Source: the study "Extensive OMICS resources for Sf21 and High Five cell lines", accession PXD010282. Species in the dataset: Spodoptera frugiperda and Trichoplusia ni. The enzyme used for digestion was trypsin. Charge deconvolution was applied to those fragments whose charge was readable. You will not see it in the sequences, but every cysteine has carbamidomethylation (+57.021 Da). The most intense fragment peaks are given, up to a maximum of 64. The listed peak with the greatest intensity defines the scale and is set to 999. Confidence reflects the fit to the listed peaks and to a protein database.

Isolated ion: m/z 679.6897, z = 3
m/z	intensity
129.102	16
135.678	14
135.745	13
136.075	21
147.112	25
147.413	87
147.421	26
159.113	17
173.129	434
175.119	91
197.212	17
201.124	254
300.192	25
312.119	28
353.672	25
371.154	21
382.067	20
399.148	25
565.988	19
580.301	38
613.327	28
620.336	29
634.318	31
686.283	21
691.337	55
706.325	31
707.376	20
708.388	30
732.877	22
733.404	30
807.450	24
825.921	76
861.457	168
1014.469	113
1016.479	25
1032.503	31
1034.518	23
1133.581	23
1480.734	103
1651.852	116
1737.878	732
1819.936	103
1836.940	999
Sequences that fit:
#1 TVVSGLVNHVPIDEMRDR, probable
Formula: C86H145N27O28S; Precursor error: -0.0 ppm; Matched intensity: 73%; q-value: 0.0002; Residues whose order the peaks leave open: T1-V2, G5-L6, H9-D13, E14-D17
Interpreted peaks:
173.129: a2
175.119: y1
201.124: b2
300.192: b3
353.672: y5(2+)
634.318: y10(2+)
691.337: y11(2+)
706.325: y5
825.921: y14(2+)
1014.469: y8-NH3
1480.734: y12
1737.878: y15
1836.940: y16